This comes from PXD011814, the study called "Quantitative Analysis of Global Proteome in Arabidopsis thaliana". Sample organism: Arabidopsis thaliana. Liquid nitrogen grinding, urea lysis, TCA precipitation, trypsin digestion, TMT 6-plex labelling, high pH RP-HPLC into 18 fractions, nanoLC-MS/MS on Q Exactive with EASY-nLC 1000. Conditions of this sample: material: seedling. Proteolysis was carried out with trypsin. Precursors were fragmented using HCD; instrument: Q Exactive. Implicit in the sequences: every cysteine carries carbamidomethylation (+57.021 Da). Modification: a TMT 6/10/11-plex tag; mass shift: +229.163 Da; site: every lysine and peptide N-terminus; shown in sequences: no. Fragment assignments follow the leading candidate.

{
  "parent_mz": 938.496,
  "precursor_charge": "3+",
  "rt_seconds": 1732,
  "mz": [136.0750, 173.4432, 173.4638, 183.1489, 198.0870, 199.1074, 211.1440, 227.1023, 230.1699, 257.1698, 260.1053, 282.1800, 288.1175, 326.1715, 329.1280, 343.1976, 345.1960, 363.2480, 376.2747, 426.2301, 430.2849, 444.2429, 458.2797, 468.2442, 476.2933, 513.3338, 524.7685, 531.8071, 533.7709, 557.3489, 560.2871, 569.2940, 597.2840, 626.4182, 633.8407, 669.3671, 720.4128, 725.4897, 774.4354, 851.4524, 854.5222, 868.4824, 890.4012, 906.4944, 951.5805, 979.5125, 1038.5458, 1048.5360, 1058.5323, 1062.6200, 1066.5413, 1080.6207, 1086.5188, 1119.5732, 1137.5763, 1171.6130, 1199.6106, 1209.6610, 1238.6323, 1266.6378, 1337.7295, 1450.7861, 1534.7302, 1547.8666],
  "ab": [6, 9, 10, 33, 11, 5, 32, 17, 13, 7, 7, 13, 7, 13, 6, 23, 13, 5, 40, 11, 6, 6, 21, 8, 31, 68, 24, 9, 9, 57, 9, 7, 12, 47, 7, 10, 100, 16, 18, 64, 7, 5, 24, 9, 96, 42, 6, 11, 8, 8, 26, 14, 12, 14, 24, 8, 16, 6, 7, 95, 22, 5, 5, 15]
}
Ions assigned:
Imm-Y: 136.0750
internal PL-CO: 183.1489
internal EP-CO: 199.1074
internal PL: 211.1440
internal EP: 227.1023
whole tag: 230.1699
y(2)^2: 257.1698
internal MQ: 260.1053
internal PLA: 282.1800
internal SAE: 288.1175
internal PEV: 326.1715
b(1): 345.1960
y(4)^2: 363.2480
y(1): 376.2747
a(2): 430.2849
b(2): 458.2797
internal PLAGE: 468.2442
y(6)^2: 476.2933
y(2): 513.3338
y(7)-H2O^2: 531.8071
b(3): 557.3489
internal PLAGEE: 597.2840
y(3): 626.4182
y(9)^2: 633.8407
y(10)^2: 669.3671
b(4): 720.4128
y(4): 725.4897
y(12)^2: 774.4354
b(5): 851.4524
y(5): 854.5222
y(6): 951.5805
b(6): 979.5125
y(17)-H2O^2: 1038.5458
b(7)-H2O: 1048.5360
y(7)-H2O: 1062.6200
b(7): 1066.5413
y(7): 1080.6207
b(8)-H2O: 1119.5732
b(8): 1137.5763
y(8): 1209.6610
a(9): 1238.6323
b(9): 1266.6378
y(10): 1337.7295
y(12): 1547.8666
Best candidate: DIVYMQSAEPLAGEEPEVLHK (99%)
PTMs: only the fixed ones | Monoisotopic mass: 2812.4723 Da | Intensity explained: 83%